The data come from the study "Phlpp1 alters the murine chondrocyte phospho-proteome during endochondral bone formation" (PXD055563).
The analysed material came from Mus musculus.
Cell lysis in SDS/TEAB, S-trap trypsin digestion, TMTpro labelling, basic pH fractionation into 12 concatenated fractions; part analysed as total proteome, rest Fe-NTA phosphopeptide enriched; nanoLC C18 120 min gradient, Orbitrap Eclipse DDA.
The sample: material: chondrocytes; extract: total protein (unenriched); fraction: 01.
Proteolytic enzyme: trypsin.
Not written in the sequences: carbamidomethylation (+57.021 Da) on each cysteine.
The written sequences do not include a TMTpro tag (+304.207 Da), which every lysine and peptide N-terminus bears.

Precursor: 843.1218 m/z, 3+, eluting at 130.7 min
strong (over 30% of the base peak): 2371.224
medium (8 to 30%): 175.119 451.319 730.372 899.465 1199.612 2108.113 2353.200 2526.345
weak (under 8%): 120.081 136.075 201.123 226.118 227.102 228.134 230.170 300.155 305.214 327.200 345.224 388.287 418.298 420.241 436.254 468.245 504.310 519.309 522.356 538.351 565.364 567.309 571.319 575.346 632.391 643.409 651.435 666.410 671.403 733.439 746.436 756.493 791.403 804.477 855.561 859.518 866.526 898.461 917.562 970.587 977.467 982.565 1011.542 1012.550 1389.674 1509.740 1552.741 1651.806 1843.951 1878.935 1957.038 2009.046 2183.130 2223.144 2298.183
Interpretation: DVLNLVYLCEALNLPEVAR and a sodium ion in place of a proton (+21.982 Da), position not fixed by the fragments
Reliability: 90%
Protein: UDP-glucose 6-dehydrogenase (Ugdh, O70475)
Taxon: Mus musculus
Peak annotations: imm. Y = 136.075, y1 = 175.119, internal-EVA = 300.155, cleaved tag = 305.214, internal-VLN = 327.200, y3 = 345.224, b1 = 420.241, b2 = 519.309, y5 = 571.319, b3 = 632.391, b4 = 746.436, b5 = 859.518, y9 = 982.565, y12-NH3 = 1389.674, y13-NH3 = 1552.741, y14-NH3 = 1651.806, b13 = 1843.951, y16-NH3 = 1878.935, b14 = 1957.038, y17 = 2009.046, y18 = 2108.113, b16 = 2183.130